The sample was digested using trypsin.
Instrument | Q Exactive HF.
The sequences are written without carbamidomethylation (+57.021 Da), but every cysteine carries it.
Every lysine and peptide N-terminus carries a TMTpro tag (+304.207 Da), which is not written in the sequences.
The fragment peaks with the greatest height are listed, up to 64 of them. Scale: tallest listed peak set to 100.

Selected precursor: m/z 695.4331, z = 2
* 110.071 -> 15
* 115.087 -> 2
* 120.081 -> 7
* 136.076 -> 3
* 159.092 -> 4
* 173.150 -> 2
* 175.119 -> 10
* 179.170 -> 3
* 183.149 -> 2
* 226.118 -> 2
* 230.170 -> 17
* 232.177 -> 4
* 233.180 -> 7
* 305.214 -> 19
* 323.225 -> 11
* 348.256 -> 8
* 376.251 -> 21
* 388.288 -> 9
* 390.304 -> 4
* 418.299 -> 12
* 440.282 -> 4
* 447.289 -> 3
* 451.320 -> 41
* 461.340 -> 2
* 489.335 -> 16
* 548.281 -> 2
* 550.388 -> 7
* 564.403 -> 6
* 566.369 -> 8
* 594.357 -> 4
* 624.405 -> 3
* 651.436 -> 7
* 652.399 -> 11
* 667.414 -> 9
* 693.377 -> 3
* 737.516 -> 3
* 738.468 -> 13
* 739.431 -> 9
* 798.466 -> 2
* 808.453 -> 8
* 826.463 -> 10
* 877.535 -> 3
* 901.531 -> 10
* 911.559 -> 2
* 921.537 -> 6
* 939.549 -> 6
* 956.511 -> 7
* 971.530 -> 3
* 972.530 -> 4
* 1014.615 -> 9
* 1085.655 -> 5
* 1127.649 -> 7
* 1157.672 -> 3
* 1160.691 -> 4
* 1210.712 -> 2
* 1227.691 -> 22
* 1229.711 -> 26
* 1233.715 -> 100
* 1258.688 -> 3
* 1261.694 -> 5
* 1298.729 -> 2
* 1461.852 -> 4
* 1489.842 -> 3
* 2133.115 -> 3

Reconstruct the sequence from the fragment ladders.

The precursor appears at m/z 695.4331 with charge 2+; its neutral mass is 1388.852 Da.

y ions: C-terminus first, starting mass water plus a proton (19.018):
y1 451.320: +432.302 = K(+304.21)
y2 564.403: +113.083 = L/I
y3 651.436: +87.033 = S
y4 738.468: +87.032 = S
y5 901.531: +163.063 = Y
y6 1014.615: +113.084 = L/I
Delta mass, final y ion to intact peptide (MH+): 375.24 = A with the terminal +304.21

b ions read from the N-terminal end; the starting point is a proton (1.007):
b1 376.251: +375.244 = A with the terminal +304.21
b2 489.335: +113.084 = L/I
b3 652.399: +163.064 = Y
b4 739.431: +87.032 = S
b5 826.463: +87.032 = S
b6 939.549: +113.086 = L/I
(MH+ - H2O) less the final b ion: 432.30 = K(+304.21)

The matched peptide reads ALYSSIK and has a calculated mass of 1388.852 Da. The ladders do not distinguish L from I.

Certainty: 0.85
Not ruled out: ALYSSLK (0.15)
Fragment matches (top candidate): 136.076 [imm Y] | 305.214 [cleaved tag] | 348.256 [a1] | 376.251 [b1] | 451.320 [y1] | 461.340 [a2] | 489.335 [b2] | 564.403 [y2] | 624.405 [a3] | 651.436 [y3] | 652.399 [b3] | 738.468 [y4] | 739.431 [b4] | 798.466 [a5] | 808.453 [b5-H2O] | 826.463 [b5] | 901.531 [y5] | 921.537 [b6-H2O] | 939.549 [b6] | 1014.615 [y6]